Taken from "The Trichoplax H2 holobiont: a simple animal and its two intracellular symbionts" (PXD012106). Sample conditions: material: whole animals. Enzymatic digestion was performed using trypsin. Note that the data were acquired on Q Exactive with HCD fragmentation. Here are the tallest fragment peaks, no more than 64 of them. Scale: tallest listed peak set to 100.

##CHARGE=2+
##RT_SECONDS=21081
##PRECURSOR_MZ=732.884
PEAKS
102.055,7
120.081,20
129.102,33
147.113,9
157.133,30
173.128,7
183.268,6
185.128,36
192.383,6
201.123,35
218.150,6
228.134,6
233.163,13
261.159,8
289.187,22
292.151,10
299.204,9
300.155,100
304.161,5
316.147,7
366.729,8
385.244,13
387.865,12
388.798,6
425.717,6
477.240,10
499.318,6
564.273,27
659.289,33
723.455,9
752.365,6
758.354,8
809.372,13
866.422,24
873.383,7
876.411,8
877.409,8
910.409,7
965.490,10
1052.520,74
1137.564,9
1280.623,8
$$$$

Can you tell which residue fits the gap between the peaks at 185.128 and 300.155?
Here the gap is 115.027, a match for aspartate (D) with its residue mass of 115.027.

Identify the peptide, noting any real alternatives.
LADISVDDSFIAAK
Estimated confidence: 0.99
Alternative assignments: none close

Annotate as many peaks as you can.
147.113,y1
218.150,y2
289.187,y3
866.422,y8
965.490,y9
1052.520,y10
1280.623,y12
185.128,b2
300.155,b3
129.102,y1-H2O
201.123,y2-NH3
385.244,y4-NH3
157.133,a2
233.163,internal FI-CO
261.159,internal FI
316.147,internal DIS
120.081,imm F